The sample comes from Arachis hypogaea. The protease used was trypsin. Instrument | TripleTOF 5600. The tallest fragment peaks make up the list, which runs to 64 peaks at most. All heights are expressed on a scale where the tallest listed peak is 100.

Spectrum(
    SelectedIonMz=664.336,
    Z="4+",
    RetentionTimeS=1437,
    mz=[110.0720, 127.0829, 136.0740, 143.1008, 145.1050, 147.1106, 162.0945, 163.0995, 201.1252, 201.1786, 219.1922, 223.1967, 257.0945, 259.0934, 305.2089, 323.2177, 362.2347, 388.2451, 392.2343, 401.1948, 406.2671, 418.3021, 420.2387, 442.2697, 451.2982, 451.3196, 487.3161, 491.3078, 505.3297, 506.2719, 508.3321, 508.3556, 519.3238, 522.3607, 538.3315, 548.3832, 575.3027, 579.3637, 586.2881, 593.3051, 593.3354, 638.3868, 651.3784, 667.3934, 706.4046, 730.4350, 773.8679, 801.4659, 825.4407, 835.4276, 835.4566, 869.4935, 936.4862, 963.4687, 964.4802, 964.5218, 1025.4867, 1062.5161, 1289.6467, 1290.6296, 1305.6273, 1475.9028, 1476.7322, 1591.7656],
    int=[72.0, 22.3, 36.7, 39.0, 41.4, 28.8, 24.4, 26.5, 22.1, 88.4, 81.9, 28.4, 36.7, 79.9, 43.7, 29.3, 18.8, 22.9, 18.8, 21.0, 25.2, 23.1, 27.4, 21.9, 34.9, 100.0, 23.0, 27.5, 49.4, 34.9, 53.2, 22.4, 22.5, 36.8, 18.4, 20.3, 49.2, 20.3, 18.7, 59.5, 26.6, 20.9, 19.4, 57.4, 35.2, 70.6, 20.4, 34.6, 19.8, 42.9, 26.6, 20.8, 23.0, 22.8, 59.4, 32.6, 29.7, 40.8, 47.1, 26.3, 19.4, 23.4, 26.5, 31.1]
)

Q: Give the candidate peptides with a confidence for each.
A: [iTRAQ8plex]-SNSLEEVDSVVEEEHSEK[iTRAQ8plex]
ID confidence: high

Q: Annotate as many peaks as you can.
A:
451.32 → y1
667.39 → y3
1062.52 → y6
1290.63 → y8
1476.73 → y10
1591.77 → y11
392.23 → b1
506.27 → b2
593.31 → b3
706.40 → b4
835.46 → b5
964.48 → b6
575.30 → b3-H2O
936.49 → a6
401.19 → internal-VDSV
110.07 → imm H
305.21 → cleaved tag

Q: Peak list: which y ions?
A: y1, y3, y6, y8, y10 and y11.